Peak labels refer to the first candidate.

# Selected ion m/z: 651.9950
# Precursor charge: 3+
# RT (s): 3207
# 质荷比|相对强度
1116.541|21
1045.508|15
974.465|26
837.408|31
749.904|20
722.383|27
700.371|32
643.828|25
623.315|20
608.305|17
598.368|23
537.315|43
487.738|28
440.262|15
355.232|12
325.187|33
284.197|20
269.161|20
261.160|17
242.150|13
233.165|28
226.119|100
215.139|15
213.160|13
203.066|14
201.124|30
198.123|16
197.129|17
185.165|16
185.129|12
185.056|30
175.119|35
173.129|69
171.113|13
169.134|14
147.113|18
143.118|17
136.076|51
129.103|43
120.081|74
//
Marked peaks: 175.12 (y1); 623.32 (y5); 722.38 (y6); 837.41 (y7); 974.47 (y8); 487.74 (y8²⁺); 1045.51 (y9); 1116.54 (y10); 608.31 (y11²⁺); 643.83 (y12²⁺); 700.37 (y13²⁺); 749.90 (y14²⁺); 203.07 (a2); 242.15 (int AVA); 284.20 (int VLA); 325.19 (int PQV); 355.23 (int LAVA); 136.08 (immonium Y)
Proposed peptide: DDPQVLAVAAHDVGEYVR, 99%
Mods: none
Chemical formula: C85H132N24O29
Calculated monoisotopic mass: 1952.9592 Da
Precursor mass error: +2.0 ppm
Share of listed intensity explained: 41%
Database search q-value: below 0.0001

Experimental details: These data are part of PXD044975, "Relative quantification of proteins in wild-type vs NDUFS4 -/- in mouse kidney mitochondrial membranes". Sample organism: Mus musculus. Experimental condition: material: kidney mitochondrial membranes; genotype: wild type; health: healthy; time: age 4-5 weeks. Peptides were generated by digestion with trypsin. The measurements used Q Exactive HF as the mass spectrometer and HCD for fragmentation.